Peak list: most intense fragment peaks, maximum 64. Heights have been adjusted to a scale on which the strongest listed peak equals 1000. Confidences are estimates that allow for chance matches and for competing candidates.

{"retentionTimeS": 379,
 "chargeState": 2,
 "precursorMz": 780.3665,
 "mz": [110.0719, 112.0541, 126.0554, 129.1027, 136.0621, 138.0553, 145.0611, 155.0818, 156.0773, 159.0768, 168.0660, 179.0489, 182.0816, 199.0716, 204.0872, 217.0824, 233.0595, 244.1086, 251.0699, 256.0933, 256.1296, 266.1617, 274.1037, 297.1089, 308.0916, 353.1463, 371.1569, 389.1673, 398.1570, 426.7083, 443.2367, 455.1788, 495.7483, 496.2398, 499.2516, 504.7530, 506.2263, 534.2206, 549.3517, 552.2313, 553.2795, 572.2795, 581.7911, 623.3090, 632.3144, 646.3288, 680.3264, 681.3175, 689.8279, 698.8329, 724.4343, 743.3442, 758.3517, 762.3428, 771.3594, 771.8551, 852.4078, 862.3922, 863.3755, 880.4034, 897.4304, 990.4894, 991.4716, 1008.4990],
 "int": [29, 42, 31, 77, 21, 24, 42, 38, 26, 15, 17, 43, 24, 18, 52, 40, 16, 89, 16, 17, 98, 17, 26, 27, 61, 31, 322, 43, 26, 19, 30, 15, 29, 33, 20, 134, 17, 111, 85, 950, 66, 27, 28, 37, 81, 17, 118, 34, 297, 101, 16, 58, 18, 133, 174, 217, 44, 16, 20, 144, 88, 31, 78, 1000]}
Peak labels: y1 +Y = 182.08 | y2 +D = 297.11 | y3 +T = 398.16 | y4 +G = 455.18 | y5 +P = 552.23 | y6 +K = 680.33 | b2 +GT = 159.08 | b4 +QR = 443.24 | b5 +E = 572.28 | b7 +GN = 743.34 | b8 +H = 880.40 | b9 +K = 1008.50 | b9++ = 504.75 | b10++ +P = 553.28 | b11++ +G = 581.79 | b12++ +T = 632.31 | b13++ +D = 689.83 | y5-H2O = 534.22 | b8-H2O = 862.39 | b8-NH3 = 863.38 | b9-H2O = 990.49 | b9-NH3 = 991.47 | b9-H2O++ = 495.75 | b9-NH3++ = 496.24 | b12-H2O++ = 623.31 | b13-NH3++ = 681.32 | a8 = 852.41 | p-H2O++ = 771.36 | p-NH3++ = 771.86 | internal PG = 155.08 | internal TD-H2O = 199.07 | internal TD = 217.08 | internal GTD-H2O = 256.09 | internal PGT = 256.13 | internal HK = 266.16 | internal GTD = 274.10 | internal PGTD = 371.16 | immonium H = 110.07
Sequences that fit:
1) GTQREGNHKPGTDY (99%)
PTMs: none
Formula: C64H98N22O24
Monoisotopic mass: 1558.7124 Da
Matched intensity: 80%
Bond coverage: 10 of 13
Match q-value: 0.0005
Source protein: Arginase-1 (Arg1, Q61176)
Position in protein: 305-318

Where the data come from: Biological source: Mus musculus. Conditions of this sample: material: liver; strain: C57BL/KS; genotype: Lepr db/+; health: lean control; time: age 15 weeks. The peptides were analyzed without enzymatic digestion. Fragmentation type: HCD.